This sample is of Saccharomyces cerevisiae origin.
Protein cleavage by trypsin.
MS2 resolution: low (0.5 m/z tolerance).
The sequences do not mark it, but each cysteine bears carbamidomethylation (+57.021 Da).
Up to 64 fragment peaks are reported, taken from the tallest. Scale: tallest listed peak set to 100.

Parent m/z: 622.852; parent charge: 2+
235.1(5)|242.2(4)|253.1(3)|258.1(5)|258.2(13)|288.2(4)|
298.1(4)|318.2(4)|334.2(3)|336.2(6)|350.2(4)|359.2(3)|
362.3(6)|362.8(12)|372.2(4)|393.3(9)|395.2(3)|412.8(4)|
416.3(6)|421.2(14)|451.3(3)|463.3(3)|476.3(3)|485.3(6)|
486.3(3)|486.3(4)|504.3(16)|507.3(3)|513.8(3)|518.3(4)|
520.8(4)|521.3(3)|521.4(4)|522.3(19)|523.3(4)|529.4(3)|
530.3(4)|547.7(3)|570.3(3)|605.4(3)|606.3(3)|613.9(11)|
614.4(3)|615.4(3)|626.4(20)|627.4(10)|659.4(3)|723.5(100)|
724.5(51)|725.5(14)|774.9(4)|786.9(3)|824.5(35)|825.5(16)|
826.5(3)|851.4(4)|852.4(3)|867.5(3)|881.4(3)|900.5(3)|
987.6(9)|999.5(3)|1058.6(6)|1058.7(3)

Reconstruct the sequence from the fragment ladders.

The 2+ precursor at m/z 622.852 corresponds to a neutral mass of 1243.689 Da.

y ions: C-terminus first, starting mass water plus a proton (19.018):
y2 288.2: +269.2 = maybe L/I + R; order not shown
y3 359.2: +71.0 = A
y4 416.3: +57.1 = G
y5 529.4: +113.1 = L/I
y6 626.4: +97.0 = P
y7 723.5: +97.1 = P
y8 824.5: +101.0 = T
y9 987.6: +163.1 = Y
y10 1058.6: +71.0 = A
Spacing between the final y ion and MH+: 186.1 = maybe W, or A + D, or E + G, or S + V; order not shown

We read the b series from the N-terminus, starting from a proton (1.007):
b ion 258.2: +257.2 = maybe A + W, or C(+57.02) + P, or E + K/Q, or R + T; order not shown
b ion 421.2: +163.0 = Y
b ion 522.3: +101.1 = T

Partial sequence: [186.1]AYTPPLGA[269.2]. Any L could be I.

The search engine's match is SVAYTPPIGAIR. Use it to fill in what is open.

186.1 Da is SV, whose residues add up to 186.100.
269.2 Da is IR, whose residues add up to 269.185.
The peptide's calculated mass is 1243.692 Da.

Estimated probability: 0.99
Peak assignments: b3 258.2, y2 288.2, y3 359.2, y7^2 362.3, a4 393.3, y8^2 412.8, y4 416.3, b4 421.2, b5-H2O 504.3, b5 522.3, b5+i 523.3, y5 529.4, p-H2O^2 613.9, y6 626.4, y6+i 627.4, y7 723.5, y7+i 724.5, y8 824.5, y8+i 825.5, y9 987.6, y10 1058.6